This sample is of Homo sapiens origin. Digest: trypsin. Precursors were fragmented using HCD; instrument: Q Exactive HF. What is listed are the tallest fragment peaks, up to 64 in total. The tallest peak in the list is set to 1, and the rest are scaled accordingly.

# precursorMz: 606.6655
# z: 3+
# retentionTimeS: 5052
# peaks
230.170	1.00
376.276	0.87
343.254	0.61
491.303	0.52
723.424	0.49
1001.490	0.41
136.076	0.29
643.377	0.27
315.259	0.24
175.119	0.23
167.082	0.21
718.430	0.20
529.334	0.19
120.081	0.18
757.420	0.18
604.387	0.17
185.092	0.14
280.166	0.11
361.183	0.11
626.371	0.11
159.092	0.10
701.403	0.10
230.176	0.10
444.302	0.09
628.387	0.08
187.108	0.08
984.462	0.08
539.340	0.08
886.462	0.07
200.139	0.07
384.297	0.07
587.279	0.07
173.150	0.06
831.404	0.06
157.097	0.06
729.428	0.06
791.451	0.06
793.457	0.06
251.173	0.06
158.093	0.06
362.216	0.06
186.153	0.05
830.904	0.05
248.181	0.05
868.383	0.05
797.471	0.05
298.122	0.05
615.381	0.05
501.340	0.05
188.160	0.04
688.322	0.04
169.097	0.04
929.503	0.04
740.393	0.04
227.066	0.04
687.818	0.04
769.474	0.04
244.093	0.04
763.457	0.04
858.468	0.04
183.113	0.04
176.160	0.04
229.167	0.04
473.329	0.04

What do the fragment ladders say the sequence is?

The precursor's neutral mass is 1816.975 Da, given m/z 606.6655 and charge 3+.

y-ion ladder, read starting at the C-terminus, from H2O plus a proton (19.018):
y1 376.276: +357.258 = K(+229.16)
y2 491.303: +115.027 = D
y3 604.387: +113.084 = L/I
y4 718.430: +114.043 = N
The last y ion falls 1099.55 short of MH+, which corresponds to a gap (residues unknown)

From a start of one proton (1.007), the b ions read from the N-terminal end:
b1 343.254: +342.247 = L/I with the terminal +229.16
b2 529.334: +186.080 = W
b3 643.377: +114.043 = N
b4 757.420: +114.043 = N
b5 886.462: +129.042 = E
b6 1001.490: +115.028 = D

Between the cleavages of b 1001.490 and y 718.430, by the precursor mass: 99.07 = V

Spectrum assigned to [TMT6plex]-IWNNEDVNLDK[TMT6plex] (calc. 1816.973 Da). The masses do not tell L from I, so that choice is not read from the ladders.

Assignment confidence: 99%
Assigned peaks: immonium W = 159.092, whole tag = 230.170, int(NE) = 244.093, a1 = 315.259, b1 = 343.254, y1 = 376.276, y2 = 491.303, a2 = 501.340, b2 = 529.334, y3 = 604.387, a3 = 615.381, b3 = 643.377, y4-NH3 = 701.403, y4 = 718.430, a4 = 729.428, b4-NH3 = 740.393, b4 = 757.420, a5 = 858.468, b5 = 886.462, b6-NH3 = 984.462, b6 = 1001.490